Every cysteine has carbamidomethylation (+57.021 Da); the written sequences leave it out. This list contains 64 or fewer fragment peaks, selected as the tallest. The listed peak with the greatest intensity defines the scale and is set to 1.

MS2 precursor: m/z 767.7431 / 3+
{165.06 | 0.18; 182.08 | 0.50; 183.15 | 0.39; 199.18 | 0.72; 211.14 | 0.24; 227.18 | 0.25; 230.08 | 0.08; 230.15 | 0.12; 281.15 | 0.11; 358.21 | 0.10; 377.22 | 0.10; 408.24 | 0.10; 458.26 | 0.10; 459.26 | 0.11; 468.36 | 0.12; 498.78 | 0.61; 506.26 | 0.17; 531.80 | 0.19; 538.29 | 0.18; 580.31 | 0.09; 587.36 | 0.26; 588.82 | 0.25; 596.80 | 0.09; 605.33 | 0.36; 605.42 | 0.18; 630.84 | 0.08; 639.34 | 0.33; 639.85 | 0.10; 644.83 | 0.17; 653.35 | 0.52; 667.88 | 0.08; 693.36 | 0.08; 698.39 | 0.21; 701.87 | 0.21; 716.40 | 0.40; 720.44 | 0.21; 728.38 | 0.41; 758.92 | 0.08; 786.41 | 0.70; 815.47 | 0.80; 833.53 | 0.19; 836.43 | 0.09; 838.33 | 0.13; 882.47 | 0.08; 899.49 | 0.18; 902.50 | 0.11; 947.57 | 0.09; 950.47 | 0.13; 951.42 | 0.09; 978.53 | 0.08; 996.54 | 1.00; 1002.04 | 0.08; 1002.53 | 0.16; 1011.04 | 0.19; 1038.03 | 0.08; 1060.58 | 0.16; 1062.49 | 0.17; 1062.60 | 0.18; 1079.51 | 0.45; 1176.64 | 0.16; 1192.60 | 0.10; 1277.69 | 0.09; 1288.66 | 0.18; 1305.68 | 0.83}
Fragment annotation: y1 182.08; int. PI-CO 183.15; a2 199.18; int. PI 211.14; b2 227.18; int. ND 230.08; int. TK 230.15; y2 281.15; int. PIF 358.21; int. FTK 377.22; int. TKEV 458.26; int. PIFT 459.26; b4 468.36; y8++ 498.78; int. FTKE 506.26; b9++ 531.80; y4 538.29; b10-NH3++ 580.31; int. PIFTK 587.36; b10++ 588.82; b5 605.42; y5 639.34; b11-NH3++ 644.83; b11++ 653.35; b12-NH3++ 693.36; b12++ 701.87; int. PIFTKE 716.40; b6 720.44; y6 786.41; b7 833.53; b15++ 882.47; y7 899.49; b8 947.57; y8-H2O 978.53; y8 996.54; b17-H2O++ 1002.04; b17-NH3++ 1002.53; b17++ 1011.04; y17++ 1038.03; b18++ 1060.58; b9 1062.60; b10 1176.64; a11 1277.69; b11-NH3 1288.66; b11 1305.68
Rank 1: IIKIHDINDNEPIFTKEVY
Certainty: 99%
Mods: none | Elemental formula: C106H165N25O32 | Explained intensity: 75% | Bond coverage: 15 of 18 | Protein: Cadherin-6 (CDH6, P55285) | Position in protein: 146-164 | Measured neutral mass: 2300.207 Da

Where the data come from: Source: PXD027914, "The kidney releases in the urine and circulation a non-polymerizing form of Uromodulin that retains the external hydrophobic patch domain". The biological source of the sample is Homo sapiens. Experimental condition: method: Orbitrap Fusion Lumos, chymotrypsin digest, EThcD. Enzyme used for proteolysis: chymotrypsin. For these spectra the fragmentation method was HCD.